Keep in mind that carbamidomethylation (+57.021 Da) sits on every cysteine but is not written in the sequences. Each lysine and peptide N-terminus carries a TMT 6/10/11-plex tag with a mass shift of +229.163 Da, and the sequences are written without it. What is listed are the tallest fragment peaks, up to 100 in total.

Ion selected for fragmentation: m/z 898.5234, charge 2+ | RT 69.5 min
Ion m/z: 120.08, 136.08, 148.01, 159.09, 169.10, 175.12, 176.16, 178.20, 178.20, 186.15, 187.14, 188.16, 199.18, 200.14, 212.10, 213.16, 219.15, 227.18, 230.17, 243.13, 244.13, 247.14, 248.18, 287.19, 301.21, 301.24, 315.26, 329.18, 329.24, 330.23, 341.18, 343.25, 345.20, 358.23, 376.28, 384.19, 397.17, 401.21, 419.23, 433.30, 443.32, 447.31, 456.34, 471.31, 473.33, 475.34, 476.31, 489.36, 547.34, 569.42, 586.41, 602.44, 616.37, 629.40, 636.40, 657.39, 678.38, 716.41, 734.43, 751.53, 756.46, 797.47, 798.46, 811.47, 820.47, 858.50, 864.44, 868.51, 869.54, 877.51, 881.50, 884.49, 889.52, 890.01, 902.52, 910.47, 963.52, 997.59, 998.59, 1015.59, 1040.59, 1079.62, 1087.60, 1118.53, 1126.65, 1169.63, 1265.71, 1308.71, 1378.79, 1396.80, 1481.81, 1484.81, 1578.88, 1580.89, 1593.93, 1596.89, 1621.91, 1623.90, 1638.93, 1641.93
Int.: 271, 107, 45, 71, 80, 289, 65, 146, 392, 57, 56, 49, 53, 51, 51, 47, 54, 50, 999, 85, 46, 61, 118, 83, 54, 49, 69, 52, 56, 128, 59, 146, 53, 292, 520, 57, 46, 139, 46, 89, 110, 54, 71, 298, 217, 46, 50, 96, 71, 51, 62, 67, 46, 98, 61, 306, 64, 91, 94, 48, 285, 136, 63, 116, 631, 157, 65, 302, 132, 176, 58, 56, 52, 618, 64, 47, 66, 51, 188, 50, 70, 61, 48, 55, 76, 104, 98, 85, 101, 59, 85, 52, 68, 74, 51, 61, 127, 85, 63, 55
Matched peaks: 159.09 [imm. W], 175.12 [y1], 230.17 [intact tag], 287.19 [b1], 330.23 [a2], 358.23 [b2], 384.19 [y3-NH3], 401.21 [y3], 443.32 [a3], 471.31 [b3], 629.40 [a4], 657.39 [b4], 756.46 [b5], 798.46 [y6], 811.47 [b12++], 869.54 [b6], 889.52 [p-H2O++], 890.01 [p-NH3++], 910.47 [y7-NH3], 998.59 [b7], 1040.59 [y8], 1126.65 [b8], 1308.71 [y10-NH3]
Hits:
1. GALWVLEQLRPER (very high, 99%)
Modified residues: only the fixed ones | Calculated monoisotopic mass: 1795.0307 Da | Mass error: +0.8 ppm | Neutral mass: 1795.032 Da

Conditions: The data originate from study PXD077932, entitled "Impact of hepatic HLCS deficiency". Source species: Mus musculus. Sample conditions: run type: fraction series; material: liver; genotype: Hlcs floxed; time: 24 h fasted; tmt mix: eGFP-injected control and iCre-injected Hlcs liver knockout; fraction: 12. Enzyme used for proteolysis: trypsin. Setup: Orbitrap Fusion Lumos, HCD.